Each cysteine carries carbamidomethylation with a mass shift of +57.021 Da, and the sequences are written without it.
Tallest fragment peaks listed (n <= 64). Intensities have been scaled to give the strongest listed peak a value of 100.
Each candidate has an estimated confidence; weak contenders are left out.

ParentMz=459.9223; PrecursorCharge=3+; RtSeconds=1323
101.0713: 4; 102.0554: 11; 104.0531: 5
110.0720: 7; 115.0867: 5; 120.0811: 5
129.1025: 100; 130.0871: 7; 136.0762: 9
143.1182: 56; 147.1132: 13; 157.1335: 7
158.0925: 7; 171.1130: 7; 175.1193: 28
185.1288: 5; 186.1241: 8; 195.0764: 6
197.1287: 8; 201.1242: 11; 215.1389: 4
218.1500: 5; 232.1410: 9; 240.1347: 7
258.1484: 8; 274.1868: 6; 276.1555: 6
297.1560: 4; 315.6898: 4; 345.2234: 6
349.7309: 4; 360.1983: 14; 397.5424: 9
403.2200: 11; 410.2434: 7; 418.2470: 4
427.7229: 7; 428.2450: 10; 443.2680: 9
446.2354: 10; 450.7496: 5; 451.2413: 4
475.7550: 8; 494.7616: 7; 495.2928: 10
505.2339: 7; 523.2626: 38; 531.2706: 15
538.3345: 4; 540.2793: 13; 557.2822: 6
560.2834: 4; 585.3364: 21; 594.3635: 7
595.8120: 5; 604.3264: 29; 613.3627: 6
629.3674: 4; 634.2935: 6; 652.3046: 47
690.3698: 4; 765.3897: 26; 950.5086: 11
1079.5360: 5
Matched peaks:
- 143.1182: a2+
- 652.3046: y5+
- 523.2626: y4+
- 604.3264: y10++
- 175.1193: y1+
- 765.3897: y6+
- 531.2706: y9-H2O++
- 360.1983: y3+
- 540.2793: y9++
- 102.0554: E immonium
- 950.5086: y8+
- 403.2200: y10+++
- 428.2450: b4+
- 232.1410: y2+
- 136.0762: Y immonium
- 475.7550: y8++
- 186.1241: int. GK
- 171.1130: b2+
- 410.2434: b4-H2O+
- 158.0925: y1-NH3+
- 613.3627: b6+
- 634.2935: y5-H2O+
- 595.8120: y10-NH3++
- 1079.5360: y9+
- 101.0713: Q immonium
Peptide call: GLKEGKIEYQGR (tentative); GLKEGKLEYQGR (tentative)

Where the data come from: The sample material stems from Burkholderia sp. H5.7(2011). Experimental condition: strain: SRS-46; genome: SAMN08567954; material: cells; treatment: untreated (no uranium); dose: 0 µM uranium; time: 1 day; medium: 4 M medium with 0.04% yeast extract. The digesting enzyme was trypsin. Data were collected on Q Exactive.